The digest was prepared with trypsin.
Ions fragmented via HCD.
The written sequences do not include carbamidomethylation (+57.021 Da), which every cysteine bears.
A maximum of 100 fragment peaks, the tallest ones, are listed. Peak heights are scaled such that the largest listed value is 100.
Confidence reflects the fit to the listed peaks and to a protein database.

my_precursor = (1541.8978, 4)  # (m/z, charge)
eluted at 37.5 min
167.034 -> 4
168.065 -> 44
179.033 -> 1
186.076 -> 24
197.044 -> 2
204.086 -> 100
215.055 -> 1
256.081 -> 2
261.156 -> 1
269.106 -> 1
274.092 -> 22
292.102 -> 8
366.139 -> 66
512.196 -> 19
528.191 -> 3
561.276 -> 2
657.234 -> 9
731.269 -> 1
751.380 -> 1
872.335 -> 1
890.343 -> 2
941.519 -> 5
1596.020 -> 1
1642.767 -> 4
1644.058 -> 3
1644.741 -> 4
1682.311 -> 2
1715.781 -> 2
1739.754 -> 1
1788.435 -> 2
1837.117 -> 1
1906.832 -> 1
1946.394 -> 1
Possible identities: unknown